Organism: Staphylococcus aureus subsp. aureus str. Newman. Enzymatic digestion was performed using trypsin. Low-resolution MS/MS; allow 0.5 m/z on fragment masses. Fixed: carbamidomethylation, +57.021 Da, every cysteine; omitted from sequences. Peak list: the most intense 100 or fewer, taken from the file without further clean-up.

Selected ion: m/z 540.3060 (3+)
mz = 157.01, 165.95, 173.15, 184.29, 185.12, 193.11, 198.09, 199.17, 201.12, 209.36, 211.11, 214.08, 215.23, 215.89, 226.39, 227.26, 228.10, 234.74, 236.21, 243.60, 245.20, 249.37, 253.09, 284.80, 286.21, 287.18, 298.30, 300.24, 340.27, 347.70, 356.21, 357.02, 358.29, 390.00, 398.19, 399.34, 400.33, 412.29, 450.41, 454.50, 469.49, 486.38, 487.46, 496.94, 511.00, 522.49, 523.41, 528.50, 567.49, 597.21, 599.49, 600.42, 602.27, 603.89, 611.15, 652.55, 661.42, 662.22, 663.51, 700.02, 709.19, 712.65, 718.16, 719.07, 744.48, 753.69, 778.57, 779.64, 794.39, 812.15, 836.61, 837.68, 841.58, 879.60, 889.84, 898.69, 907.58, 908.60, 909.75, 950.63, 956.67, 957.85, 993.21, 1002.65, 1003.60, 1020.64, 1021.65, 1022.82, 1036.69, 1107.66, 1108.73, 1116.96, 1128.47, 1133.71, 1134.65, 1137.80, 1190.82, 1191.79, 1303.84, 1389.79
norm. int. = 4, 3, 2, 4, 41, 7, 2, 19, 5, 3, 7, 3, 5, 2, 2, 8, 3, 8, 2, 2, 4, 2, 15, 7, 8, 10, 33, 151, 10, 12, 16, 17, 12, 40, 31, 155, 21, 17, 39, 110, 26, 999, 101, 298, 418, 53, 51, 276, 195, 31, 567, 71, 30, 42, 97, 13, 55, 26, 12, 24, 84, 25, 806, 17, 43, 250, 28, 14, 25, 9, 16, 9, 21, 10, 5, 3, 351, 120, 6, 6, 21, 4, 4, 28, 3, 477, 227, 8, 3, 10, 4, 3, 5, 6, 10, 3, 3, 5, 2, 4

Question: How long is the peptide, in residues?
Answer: It contains 14 residues.

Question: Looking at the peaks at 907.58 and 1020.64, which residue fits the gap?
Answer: For a gap of 113.06, the match is leucine or isoleucine (L/I), with residue mass 113.08.

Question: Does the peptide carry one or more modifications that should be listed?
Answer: Yes; a heavy SILAC label on R14.

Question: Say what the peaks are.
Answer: 300.24 = y5²⁺, 390.00 = b7²⁺, 399.34 = y3, 400.33 = y3 13C, 454.50 = b8²⁺, 486.38 = y4, 487.46 = y4 13C, 496.94 = y13-H2O³⁺, 511.00 = b9²⁺, 567.49 = b10²⁺, 599.49 = y5, 600.42 = y5 13C, 603.89 = y10²⁺, 611.15 = b11²⁺, 709.19 = b13-H2O²⁺ or y12-H2O²⁺, 712.65 = y6, 718.16 = y12²⁺ or b13²⁺, 744.48 = y13-H2O²⁺, 753.69 = y13²⁺, 778.57 = b7, 779.64 = b7 13C, 841.58 = y7, 907.58 = b8, 908.60 = b8 13C, 956.67 = y8, 957.85 = y8 13C, 1002.65 = b9-H2O, 1003.60 = b9-H2O 13C, 1020.64 = b9, 1021.65 = b9 13C

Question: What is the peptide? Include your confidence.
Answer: IALDHIDEIISTIR[+10.0083]
Estimated confidence: very strong, 99%

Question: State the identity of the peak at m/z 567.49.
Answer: m/z 567.49 corresponds to b10²⁺, i.e. the first 10 residues (IALDHIDEII), charge 2+.

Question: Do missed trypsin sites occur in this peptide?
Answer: Zero.